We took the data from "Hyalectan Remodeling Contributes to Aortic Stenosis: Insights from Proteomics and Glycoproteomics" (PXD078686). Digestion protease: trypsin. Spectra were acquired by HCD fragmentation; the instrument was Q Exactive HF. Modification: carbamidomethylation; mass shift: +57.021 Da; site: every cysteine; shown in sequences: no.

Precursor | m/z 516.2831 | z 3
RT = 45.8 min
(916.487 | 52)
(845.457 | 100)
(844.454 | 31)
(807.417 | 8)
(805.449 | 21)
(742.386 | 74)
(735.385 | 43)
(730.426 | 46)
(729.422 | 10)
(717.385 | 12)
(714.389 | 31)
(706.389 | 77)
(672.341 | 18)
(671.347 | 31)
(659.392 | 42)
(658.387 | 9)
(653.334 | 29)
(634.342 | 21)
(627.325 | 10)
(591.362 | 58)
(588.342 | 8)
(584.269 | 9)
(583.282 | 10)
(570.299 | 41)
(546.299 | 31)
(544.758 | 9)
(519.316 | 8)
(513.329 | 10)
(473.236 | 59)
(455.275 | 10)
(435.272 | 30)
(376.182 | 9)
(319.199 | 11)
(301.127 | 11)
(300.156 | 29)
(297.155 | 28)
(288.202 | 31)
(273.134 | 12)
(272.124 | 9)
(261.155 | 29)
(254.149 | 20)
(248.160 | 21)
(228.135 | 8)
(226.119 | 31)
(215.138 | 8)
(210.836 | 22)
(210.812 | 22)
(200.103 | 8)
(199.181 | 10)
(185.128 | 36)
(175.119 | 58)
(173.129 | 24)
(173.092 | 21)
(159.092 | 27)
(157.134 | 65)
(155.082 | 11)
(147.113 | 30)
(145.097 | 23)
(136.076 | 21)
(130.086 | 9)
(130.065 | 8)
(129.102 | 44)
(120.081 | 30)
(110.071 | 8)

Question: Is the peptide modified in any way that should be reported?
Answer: Nope.

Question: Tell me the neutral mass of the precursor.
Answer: Taking the proton mass 1.00728 off the m/z and then multiplying by 3 gives 1545.827 Da.

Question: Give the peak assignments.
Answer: 175.119 = y1 +R | 288.202 = y2 +I | 435.272 = y3 +F | 591.362 = y5 +GV | 706.389 = y6 +D | 455.275 = b4 | 570.299 = b5 +D | 671.347 = b6 +T | 742.386 = b7 +A | 653.334 = b6-H2O | 714.389 = a7 | 272.124 = internal VDG | 120.081 = immonium F

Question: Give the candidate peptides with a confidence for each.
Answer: RQAVDTAVDGVFIR
Reliability: firm, 99%
Probably mixed in: ATVQPQAITDSLATK, 3+, precursor 515.28. Ions: 147.113 = y1 | 173.092 = b2 | 248.160 = y2 | 319.199 = y3 | 519.316 = y5 | 634.342 = y6 | 735.385 = y7